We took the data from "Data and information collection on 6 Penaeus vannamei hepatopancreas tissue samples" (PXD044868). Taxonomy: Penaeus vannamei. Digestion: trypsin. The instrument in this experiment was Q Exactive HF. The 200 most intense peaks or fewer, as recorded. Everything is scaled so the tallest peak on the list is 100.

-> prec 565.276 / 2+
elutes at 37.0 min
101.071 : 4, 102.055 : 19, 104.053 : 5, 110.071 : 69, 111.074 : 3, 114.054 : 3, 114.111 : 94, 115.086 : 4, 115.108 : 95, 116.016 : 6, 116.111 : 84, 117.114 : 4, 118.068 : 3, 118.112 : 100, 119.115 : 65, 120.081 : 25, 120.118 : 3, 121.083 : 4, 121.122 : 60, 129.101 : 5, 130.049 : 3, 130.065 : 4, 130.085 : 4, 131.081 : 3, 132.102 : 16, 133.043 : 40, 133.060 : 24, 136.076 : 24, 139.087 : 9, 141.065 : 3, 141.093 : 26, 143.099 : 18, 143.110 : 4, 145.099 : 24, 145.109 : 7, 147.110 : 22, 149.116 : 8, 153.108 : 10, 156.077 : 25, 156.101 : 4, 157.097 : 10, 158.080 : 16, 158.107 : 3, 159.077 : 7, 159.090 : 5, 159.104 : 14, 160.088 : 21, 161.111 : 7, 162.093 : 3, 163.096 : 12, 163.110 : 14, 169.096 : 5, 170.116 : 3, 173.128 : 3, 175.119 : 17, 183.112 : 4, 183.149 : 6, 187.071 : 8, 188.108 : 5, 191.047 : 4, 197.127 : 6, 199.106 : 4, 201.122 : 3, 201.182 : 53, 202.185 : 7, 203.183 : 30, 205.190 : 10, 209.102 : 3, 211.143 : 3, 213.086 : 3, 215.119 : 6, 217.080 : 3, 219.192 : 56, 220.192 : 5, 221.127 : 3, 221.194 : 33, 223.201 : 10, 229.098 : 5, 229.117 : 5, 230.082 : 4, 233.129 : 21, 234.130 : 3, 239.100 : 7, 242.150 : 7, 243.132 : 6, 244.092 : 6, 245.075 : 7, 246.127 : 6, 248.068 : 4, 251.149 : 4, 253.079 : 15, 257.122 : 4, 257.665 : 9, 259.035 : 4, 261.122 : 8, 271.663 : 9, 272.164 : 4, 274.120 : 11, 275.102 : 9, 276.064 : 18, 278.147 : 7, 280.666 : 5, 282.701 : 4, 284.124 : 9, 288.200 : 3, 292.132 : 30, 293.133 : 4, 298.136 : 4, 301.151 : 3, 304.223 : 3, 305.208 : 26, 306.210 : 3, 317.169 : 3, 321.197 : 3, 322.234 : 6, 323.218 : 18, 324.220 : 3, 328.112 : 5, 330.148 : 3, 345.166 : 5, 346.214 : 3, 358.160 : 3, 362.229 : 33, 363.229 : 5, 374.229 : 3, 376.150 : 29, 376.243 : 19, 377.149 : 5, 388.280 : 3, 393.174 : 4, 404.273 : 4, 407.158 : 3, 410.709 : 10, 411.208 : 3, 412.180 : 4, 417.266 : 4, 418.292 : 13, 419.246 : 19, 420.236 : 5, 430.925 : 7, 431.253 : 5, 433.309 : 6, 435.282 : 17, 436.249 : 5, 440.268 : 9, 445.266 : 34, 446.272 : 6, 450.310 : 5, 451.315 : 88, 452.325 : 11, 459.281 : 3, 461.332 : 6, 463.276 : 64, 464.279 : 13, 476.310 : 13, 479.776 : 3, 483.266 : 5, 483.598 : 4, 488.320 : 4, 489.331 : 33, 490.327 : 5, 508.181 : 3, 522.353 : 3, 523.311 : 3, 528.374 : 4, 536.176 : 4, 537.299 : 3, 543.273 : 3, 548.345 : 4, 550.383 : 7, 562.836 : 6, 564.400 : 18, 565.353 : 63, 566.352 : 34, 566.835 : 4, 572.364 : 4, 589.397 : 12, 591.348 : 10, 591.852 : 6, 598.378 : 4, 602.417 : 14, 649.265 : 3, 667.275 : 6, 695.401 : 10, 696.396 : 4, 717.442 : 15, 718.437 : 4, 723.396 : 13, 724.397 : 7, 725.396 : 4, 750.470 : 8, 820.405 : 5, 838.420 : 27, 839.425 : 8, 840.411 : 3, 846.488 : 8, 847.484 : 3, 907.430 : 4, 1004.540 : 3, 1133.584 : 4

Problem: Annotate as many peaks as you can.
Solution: 114.111 is reporter, 115.108 is reporter, 116.111 is reporter, 117.114 is reporter, 118.112 is reporter, 119.115 is reporter, 120.118 is reporter, 121.122 is reporter, 132.102 is y1, 133.043 is imm. C(cam), 136.076 is imm. Y, 274.120 is y2-H2O, 292.132 is y2, 293.133 is y2 isotope, 362.229 is b1, 363.229 is b1 isotope, 407.158 is y3, 435.282 is a2, 445.266 is b2-H2O, 446.272 is b2-H2O isotope, 463.276 is b2, 464.279 is b2 isotope, 649.265 is y5-H2O, 667.275 is y5, 695.401 is a4, 723.396 is b4, 724.397 is b4 isotope, 725.396 is b4 2nd isotope, 820.405 is b5-H2O, 838.420 is b5, 839.425 is b5 isotope

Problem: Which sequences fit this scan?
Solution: [iTRAQ8plex]-GTPYDC[Carbamidomethyl]L (confidence 95%)

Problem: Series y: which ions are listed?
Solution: y1, y2, y3 and y5.

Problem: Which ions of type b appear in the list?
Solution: b1, b2, b4 and b5.

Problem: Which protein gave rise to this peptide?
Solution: Laminin subunit alpha (C7M84_002668, A0A423TQC0), residues 1667 to 1673.

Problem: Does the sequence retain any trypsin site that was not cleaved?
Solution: Missed cleavages: none.